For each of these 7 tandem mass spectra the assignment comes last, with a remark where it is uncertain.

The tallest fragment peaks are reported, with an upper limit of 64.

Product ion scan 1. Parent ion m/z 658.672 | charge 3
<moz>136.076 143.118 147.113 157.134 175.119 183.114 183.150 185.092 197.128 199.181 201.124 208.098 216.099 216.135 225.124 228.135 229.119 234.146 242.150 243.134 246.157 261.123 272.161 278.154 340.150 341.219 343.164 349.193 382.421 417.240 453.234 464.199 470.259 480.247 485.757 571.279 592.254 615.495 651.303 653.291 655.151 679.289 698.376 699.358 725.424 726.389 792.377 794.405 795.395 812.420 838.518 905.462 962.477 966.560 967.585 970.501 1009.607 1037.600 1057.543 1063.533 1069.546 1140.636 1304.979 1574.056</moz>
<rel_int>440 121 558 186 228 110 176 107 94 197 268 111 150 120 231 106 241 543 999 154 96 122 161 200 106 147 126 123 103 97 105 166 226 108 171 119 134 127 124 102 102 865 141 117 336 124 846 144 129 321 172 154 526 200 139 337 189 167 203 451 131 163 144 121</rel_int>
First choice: LQVELDNVTGLLSQS(fo)DSK (high)
Intensity explained: 60% | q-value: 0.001 | From protein: Myosin-9 (MYH9, P35579) | Order not shown by the fragments: L1-Q2, L5-D6, S15-D16
Fragment ions:
242.150	b2
679.289	y6
792.377	y7
147.113	y1
234.146	y2
962.477	y9
1063.533	y10
812.420	b7
201.124	int(VT)
229.119	int(VE)
225.124	b2-NH3
470.259	b4
464.199	y4
272.161	int(TGL)
243.134	int(EL)
905.462	y8
216.099	int(SQ)
341.219	b3
794.405	b7-H2O
698.376	b6
592.254	y5
1069.546	b10
795.395	b7-NH3
343.164	int(LDN)
216.135	y2-H2O
183.114	int(VT-H2O)
228.135	int(QV)
340.150	y6++
453.234	y8++

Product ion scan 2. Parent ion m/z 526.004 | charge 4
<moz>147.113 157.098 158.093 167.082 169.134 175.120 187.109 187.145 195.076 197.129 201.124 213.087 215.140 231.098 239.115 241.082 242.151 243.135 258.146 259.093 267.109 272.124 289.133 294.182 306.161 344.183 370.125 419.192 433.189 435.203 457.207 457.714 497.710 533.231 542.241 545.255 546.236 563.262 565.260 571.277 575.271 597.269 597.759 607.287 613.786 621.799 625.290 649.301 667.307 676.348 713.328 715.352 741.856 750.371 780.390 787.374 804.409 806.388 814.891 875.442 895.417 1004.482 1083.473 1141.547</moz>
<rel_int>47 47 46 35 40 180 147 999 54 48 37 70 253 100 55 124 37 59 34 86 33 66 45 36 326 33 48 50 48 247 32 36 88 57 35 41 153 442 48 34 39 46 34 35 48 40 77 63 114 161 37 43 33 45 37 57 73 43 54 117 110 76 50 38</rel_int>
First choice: TLEEEAK(cm)THEAQIQEMR (moderate)
Fragment ions:
187.145	a2
563.262	y4
306.161	y2
215.140	b2
435.203	y3
175.120	y1
676.348	y5
546.236	y4-NH3
241.082	int(EE-H2O)
875.442	y7
231.098	int(EE-CO)
259.093	int(EE)
1004.482	y8
804.409	y6
649.301	b11++
243.135	int(LE)
787.374	y6-NH3
239.115	int(TH)
814.891	y13++
613.786	b10++
197.129	b2-H2O
158.093	y1-NH3
289.133	y2-NH3
750.371	y12++
545.255	y4-H2O
621.799	y10++
1141.547	y9
242.151	int(QI)
713.328	b12++
571.277	y9++
258.146	int(AK(cm))
741.856	y12-NH3++
344.183	b3
267.109	int(HE)

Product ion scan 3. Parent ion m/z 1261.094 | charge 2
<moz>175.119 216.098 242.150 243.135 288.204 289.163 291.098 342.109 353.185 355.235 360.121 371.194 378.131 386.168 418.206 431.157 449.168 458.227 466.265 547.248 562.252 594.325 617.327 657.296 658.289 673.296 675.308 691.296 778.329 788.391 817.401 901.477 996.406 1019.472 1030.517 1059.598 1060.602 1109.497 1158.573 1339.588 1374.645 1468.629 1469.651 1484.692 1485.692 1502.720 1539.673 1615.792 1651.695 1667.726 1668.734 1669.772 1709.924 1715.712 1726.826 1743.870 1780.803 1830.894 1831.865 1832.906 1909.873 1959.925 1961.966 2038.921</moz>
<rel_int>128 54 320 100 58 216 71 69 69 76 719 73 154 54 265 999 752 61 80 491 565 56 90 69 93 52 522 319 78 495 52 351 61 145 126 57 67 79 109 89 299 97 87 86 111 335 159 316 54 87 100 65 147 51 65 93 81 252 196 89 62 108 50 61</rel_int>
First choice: (fo)-DFSALESQLQDTQELLQEENR (high)
Intensity explained: 79% | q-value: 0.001 | From protein: Myosin-9 (MYH9, P35579) | Order not shown by the fragments: D1-F2, D11-T12
Fragment ions:
431.157	b4-H2O
449.168	b4
360.121	b3-H2O
562.252	b5
675.308	y5
788.391	y6
547.248	y4
901.477	y7
1502.720	y12
242.150	int(QL)
691.296	b6
1615.792	y13
1374.645	y11
418.206	y3
1830.894	y15
289.163	y2
378.131	b3
1019.472	b9
175.119	y1
1030.517	y8
1485.692	y12-NH3
1158.573	y9
1959.925	y16
243.135	int(LE)
1743.870	y14
1484.692	y12-H2O
778.329	b7
355.235	int(LLQ)
371.194	int(QEL)
291.098	b2
353.185	int(QEL-H2O)
657.296	y5-H2O
1726.826	y14-NH3
458.227	int(LESQ)
216.098	int(SQ)

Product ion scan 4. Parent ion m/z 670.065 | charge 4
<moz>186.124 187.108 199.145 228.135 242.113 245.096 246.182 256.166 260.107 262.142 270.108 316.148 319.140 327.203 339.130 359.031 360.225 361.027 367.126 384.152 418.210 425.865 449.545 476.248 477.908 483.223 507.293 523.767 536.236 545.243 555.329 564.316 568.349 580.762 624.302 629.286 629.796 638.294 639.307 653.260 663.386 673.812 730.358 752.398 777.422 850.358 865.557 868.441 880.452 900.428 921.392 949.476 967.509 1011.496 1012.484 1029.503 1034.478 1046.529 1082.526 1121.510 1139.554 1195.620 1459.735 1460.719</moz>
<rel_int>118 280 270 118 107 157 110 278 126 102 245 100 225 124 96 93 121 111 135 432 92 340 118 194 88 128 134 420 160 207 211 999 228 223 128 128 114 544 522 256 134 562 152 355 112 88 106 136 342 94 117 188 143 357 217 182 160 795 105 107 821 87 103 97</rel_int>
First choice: unknown

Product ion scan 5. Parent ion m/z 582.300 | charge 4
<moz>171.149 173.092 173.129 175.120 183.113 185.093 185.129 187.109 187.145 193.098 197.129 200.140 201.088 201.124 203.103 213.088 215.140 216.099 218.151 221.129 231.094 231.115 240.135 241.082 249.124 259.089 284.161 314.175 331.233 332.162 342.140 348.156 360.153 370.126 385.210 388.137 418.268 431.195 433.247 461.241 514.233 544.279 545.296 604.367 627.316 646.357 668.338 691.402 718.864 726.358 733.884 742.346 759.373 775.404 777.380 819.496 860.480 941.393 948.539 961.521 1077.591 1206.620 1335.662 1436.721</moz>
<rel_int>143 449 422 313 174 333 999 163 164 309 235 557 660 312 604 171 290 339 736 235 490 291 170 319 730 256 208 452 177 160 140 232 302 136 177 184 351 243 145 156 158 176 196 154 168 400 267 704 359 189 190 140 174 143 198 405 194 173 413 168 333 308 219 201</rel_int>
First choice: IAEFTTNLTEEEEKSK(cm)SLAK (moderate)
Fragment ions:
185.129	b2
218.151	y2
691.402	y6
200.140	y2-H2O
314.175	b3
948.539	y8
819.496	y7
718.864	y12++
418.268	y4
1077.591	y9
201.124	y2-NH3
1206.620	y10
668.338	y11++
348.156	int(AEF)
1335.662	y11
1436.721	y12
777.380	b7
388.137	int(EEE)
331.233	y3
544.279	b5-H2O
759.373	b7-H2O
461.241	b4
604.367	y5
433.247	a4
775.404	y13++
370.126	int(EEE-H2O)

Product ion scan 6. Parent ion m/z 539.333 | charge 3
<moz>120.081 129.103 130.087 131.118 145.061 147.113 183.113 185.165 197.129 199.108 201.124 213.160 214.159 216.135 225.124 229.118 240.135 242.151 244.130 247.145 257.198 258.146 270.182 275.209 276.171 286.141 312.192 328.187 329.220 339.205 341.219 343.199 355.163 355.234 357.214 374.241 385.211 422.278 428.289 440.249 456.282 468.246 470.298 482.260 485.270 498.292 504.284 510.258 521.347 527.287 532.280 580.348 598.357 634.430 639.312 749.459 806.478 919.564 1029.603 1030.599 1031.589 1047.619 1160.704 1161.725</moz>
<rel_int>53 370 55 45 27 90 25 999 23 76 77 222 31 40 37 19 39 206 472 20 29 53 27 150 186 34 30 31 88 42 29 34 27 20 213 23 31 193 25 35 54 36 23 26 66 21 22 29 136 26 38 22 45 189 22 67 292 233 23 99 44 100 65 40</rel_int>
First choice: VISGVLQLGN(deam)IVFKK (very high)
Intensity explained: 85% | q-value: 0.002 | From protein: Myosin-9 (MYH9, P35579) | Order not shown by the fragments: V1-I2, S3-G4
Fragment ions:
185.165	a2
244.130	int(SGV)
129.103	y1-H2O
806.478	y7
919.564	y8
213.160	b2
357.214	b4
242.151	int(LQ)
422.278	y3
634.430	y5
276.171	int(FK)
275.209	y2
521.347	y4
1047.619	y9
1030.599	y9-NH3
147.113	y1
329.220	a4
201.124	int(IS)
749.459	y6
1160.704	y10
130.087	y1-NH3
456.282	b5
258.146	int(ISG)
120.081	immonium F
339.205	b4-H2O
240.135	int(ISG-H2O)
286.141	int(LGN(deam))
385.211	int(GN(deam)IV)
328.187	int(N(deam)IV)
341.219	int(VLQ)
257.198	y2-H2O
270.182	int(GVL)
145.061	int(SG)
428.289	a5
183.113	int(IS-H2O)
247.145	int(VF)
355.234	int(LQL)
229.118	int(N(deam)I)

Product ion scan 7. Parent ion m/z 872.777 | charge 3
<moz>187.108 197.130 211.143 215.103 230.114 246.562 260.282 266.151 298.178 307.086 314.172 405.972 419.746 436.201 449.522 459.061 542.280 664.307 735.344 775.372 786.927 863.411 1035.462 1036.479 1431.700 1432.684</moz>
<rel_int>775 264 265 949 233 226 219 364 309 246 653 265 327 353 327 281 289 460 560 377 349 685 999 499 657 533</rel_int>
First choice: DVVMTQTPLSLPVSLGDQAS(fo)ISC(pam)R (low)
Fragment ions:
1035.462	y9
215.103	b2
187.108	a2
863.411	y7
1431.700	y13
314.172	b3
735.344	y6
664.307	y5
775.372	b7
436.201	y3
298.178	int(PLS)
197.130	int(PV)
230.114	int(TQ)

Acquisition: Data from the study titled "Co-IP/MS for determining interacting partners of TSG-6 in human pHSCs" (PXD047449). Sample from Homo sapiens. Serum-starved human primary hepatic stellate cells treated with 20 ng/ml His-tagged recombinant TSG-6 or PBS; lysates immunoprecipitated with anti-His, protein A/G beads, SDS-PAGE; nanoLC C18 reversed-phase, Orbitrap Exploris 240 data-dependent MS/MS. Sample conditions: material: primary hepatic stellate cells; treatment: vehicle (PBS); time: 1 h; extract: anti-His tag co-immunoprecipitation. enzyme=trypsin. Ion dissociation was performed by HCD.